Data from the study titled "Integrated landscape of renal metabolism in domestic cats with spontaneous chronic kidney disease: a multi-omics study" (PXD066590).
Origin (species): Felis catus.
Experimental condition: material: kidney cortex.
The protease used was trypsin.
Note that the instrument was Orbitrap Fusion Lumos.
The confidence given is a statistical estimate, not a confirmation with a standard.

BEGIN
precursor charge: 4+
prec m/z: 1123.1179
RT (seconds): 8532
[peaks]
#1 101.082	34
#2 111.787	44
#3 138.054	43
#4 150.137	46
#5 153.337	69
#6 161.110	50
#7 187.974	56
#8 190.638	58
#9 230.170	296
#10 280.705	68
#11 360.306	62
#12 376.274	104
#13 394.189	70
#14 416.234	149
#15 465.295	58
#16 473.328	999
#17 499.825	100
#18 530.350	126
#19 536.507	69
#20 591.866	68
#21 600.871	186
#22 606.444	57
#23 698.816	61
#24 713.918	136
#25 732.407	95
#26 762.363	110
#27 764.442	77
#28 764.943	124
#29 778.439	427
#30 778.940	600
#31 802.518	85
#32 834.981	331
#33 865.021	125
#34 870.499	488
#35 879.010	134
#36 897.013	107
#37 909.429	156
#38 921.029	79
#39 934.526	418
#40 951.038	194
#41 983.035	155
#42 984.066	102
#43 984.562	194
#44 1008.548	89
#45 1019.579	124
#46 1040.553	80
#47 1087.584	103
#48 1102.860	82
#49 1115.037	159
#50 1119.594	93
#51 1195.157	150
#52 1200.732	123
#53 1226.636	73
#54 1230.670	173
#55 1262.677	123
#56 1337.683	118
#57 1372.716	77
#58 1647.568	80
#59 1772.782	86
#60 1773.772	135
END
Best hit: [+229.1629]-QSK[+229.1629]PVTTPEEIAQVATISAN[+0.9840]GDK[+229.1629]EIGNIISDAM[+15.9949]K[+229.1629] (confidence 85%)
Modifications: a TMT 6/10/11-plex tag on the N-terminus, a TMT 6/10/11-plex tag on K3, deamidation on N20, a TMT 6/10/11-plex tag on K23, oxidation on M33 and a TMT 6/10/11-plex tag on K34
Elemental formula: C183[13C]16H334N44[15N]4O65S
Precursor mass error: -0.4 ppm
Cleavages seen: 15 of 33
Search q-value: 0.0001
Neutral mass: 4488.442 Da
Order taken from the database: Q1-K3, P4-V5, P8-E9, T16-I17, S18-A19, G21-D22, K23-M33
Peak labels:
* 376.274 = y1 +K[+229.1629]
* 897.013 = y12^2
* 983.035 = y14^2 +GD
* 1040.553 = y15^2 +N[+0.9840]
* 1119.594 = y17^2 +SA
* 802.518 = b3 +[+229.1629]-QSK[+229.1629]
* 499.825 = b5^2 +PV
* 1200.732 = b7 +TT
* 600.871 = b7^2
* 713.918 = b9^2 +PE
* 778.439 = b10^2 +E
* 834.981 = b11^2 +I
* 870.499 = b12^2 +A
* 934.526 = b13^2 +Q
* 984.066 = b14^2 +V
* 1019.579 = b15^2 +A
* 530.350 = y3-64
* 732.407 = y5-64
* 865.021 = y12-64^2
* 951.038 = y14-64^2
* 1008.548 = y15-64^2
* 1087.584 = y17-64^2
* 591.866 = b7-18^2
* 230.170 = intact tag
* 778.940 = b10^2 13C
* 984.562 = b14^2 13C